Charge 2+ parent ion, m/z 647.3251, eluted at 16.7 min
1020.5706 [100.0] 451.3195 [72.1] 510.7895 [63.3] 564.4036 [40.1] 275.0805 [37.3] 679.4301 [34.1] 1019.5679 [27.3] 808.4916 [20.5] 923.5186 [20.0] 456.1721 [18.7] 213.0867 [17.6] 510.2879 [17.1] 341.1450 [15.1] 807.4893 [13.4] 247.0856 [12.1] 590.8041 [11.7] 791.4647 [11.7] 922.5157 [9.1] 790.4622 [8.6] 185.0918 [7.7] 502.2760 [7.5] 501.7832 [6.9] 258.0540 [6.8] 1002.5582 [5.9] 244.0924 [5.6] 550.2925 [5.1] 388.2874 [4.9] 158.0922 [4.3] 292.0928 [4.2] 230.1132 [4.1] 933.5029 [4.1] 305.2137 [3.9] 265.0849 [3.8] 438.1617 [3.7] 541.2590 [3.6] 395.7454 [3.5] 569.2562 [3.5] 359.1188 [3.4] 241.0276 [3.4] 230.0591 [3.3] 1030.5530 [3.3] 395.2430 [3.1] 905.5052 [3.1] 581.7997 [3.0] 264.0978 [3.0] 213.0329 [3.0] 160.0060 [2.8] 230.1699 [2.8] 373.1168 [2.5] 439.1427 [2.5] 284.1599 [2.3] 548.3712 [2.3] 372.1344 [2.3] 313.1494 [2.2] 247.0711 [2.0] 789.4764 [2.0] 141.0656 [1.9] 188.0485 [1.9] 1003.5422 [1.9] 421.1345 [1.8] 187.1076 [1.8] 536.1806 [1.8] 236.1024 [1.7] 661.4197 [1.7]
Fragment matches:
y1 +K(tmtpro)	451.3195
y2 +L	564.4036
y3 +D	679.4301
y4 +Q	807.4893
y5 +D	922.5157
y6 +P	1019.5679
y6^2	510.2879
b2 +NC(cam)	275.0805
b3 +P	372.1344
y3-H2O	661.4197
y4-H2O	789.4764
y4-NH3	790.4622
y4-H2O^2	395.2430
b2-NH3	258.0540
a2	247.0856
int PD-CO	185.0918
int PD	213.0867
int DQ	244.0924
int PDQ	341.1450
int DQD	359.1188
int C(cam)PD	373.1168
int PDQD	456.1721
int PDQDL	569.2562
whole tag	305.2137
Match: NC(cam)PDQDLK(tmtpro)
P(correct): 0.99
Mods: carbamidomethylation on C2 and a TMTpro tag on K8
Molecular formula: C47[13C]7H89N13[15N]2O19S
Intensity explained: 52%
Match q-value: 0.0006
Protein match: Calcium-dependent secretion activator 1 (Cadps, Q80TJ1)
Taxon: Mus musculus
Stretches of unproven order: N1-C2

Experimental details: The specimen is from Mus musculus. The sample: extract: streptavidin-enriched biotinylated proteins; fraction: fraction 1. Proteolysis: trypsin. How were the ions fragmented? By HCD.